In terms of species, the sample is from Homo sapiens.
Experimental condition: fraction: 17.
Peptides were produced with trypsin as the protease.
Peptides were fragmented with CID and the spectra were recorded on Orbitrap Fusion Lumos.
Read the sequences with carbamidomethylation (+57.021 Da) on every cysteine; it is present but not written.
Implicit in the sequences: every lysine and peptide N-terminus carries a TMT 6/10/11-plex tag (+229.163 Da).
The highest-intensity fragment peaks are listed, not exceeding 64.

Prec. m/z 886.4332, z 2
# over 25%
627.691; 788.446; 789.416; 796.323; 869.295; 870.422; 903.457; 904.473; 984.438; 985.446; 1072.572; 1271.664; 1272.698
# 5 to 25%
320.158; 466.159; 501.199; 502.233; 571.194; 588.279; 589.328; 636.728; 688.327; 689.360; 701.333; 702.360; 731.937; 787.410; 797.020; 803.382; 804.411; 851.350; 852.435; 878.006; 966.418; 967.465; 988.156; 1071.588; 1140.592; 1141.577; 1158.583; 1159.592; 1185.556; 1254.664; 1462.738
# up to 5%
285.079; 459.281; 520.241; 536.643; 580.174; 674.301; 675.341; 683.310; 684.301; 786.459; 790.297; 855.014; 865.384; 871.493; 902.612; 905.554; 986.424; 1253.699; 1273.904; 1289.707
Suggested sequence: ASAETVDPASLW[+3.9949]EY (prob. 85%)
Modifications: oxidation to kynurenine on W12
Calculated mass: 1770.8515 Da
Precursor mass error: +0.2 ppm
Species: Homo sapiens
Neutral mass: 1770.852 Da
Peak annotations: 788.446 is b6+, 904.473 is b7+ 13C, 903.457 is b7+, 984.438 is y8+, 1271.664 is b11+, 1071.588 is b9+, 501.199 is y3+, 689.360 is b5+, 1158.583 is b10+, 688.327 is internal PASLW[+3.9949]E, 966.418 is y8-H2O+, 701.333 is y5+, 1140.592 is b10-H2O+, 520.241 is internal SLW[+3.9949]E, 683.310 is y5-H2O+, 1253.699 is b11-H2O+, 459.281 is b3+